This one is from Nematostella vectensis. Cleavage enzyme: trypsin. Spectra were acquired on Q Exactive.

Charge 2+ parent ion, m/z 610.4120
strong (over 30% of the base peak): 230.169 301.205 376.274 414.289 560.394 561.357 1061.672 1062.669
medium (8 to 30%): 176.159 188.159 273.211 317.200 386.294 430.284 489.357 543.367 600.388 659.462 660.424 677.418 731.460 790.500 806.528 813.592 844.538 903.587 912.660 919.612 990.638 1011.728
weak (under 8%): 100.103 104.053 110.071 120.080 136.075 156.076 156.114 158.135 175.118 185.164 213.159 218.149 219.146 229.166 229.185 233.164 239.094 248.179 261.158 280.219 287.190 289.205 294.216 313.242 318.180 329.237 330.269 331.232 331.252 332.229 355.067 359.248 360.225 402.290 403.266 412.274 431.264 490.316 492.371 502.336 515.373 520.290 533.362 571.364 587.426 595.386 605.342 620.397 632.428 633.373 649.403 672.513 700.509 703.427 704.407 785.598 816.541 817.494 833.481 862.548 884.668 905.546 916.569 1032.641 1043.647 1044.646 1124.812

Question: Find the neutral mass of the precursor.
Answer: It is 1218.809 Da, since (m/z − 1.00728) × 2 gives that value.

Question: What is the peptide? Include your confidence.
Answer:
1) (+229.16)-AIFVALK(+229.16) (confidence 0.99)

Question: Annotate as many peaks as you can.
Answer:
mz,ion
120.080,imm(F)
230.169,intact tag
233.164,internal IF-28
261.158,internal IF
273.211,a1
301.205,b1
318.180,internal FVA
359.248,y1-17
360.225,internal IFV
376.274,y1
386.294,a2
414.289,b2
431.264,internal IFVA
489.357,y2
533.362,a3
543.367,y3-17
560.394,y3
561.357,b3
632.428,a4
659.462,y4
660.424,b4
731.460,b5
806.528,y5
844.538,b6
919.612,y6